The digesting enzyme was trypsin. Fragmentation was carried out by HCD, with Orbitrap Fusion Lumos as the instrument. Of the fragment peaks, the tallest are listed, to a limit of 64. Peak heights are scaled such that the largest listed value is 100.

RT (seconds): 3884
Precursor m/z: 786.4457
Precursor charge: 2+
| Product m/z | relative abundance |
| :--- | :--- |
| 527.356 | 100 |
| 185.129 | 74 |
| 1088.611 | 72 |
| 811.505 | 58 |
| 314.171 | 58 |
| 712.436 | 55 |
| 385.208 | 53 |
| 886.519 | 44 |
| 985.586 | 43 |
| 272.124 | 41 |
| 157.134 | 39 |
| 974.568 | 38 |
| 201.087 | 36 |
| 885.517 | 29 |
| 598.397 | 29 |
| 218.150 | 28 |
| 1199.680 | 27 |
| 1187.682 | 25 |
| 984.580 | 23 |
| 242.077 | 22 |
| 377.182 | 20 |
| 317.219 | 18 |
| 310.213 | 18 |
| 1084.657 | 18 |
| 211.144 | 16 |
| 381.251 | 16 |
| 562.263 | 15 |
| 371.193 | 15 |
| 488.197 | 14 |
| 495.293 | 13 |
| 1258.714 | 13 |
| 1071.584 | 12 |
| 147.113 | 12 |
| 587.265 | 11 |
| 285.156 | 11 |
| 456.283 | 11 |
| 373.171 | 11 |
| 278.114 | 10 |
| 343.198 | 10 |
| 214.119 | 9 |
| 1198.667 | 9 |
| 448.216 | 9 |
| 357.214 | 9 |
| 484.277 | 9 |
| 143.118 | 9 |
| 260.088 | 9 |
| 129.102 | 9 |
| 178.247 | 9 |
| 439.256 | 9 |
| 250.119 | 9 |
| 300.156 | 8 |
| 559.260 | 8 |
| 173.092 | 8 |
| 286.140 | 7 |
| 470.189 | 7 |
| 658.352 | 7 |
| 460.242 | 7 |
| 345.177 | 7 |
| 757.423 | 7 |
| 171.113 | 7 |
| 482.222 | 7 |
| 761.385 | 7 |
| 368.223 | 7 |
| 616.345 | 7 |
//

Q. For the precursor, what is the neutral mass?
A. The expression (m/z − 1.00728) × 2 evaluates to 1570.877 Da.

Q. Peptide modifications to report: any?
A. No reportable modification.

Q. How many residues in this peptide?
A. Residues: 15.

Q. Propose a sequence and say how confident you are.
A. LAEAVNYVNAPLVAK
Assignment confidence: secure

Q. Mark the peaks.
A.
m/z 129.102: y1-H2O
m/z 143.118: int. AV-CO
m/z 147.113: y1
m/z 157.134: a2
m/z 171.113: int. AV
m/z 173.092: int. AE-CO
m/z 185.129: b2
m/z 201.087: int. AE
m/z 211.144: int. PL
m/z 214.119: int. VN
m/z 218.150: y2
m/z 250.119: int. NY-CO
m/z 272.124: int. AEA
m/z 278.114: int. NY
m/z 285.156: int. AVN
m/z 300.156: int. EAV
m/z 310.213: int. PLV
m/z 314.171: b3
m/z 317.219: y3
m/z 357.214: a4
m/z 371.193: int. AEAV
m/z 377.182: int. VNY
m/z 381.251: int. APLV
m/z 385.208: b4
m/z 448.216: int. AVNY
m/z 456.283: a5
m/z 484.277: b5
m/z 527.356: y5
m/z 598.397: y6
m/z 712.436: y7
m/z 761.385: b7
m/z 811.505: y8
m/z 974.568: y9
m/z 1071.584: y10-NH3
m/z 1088.611: y10
m/z 1187.682: y11
m/z 1258.714: y12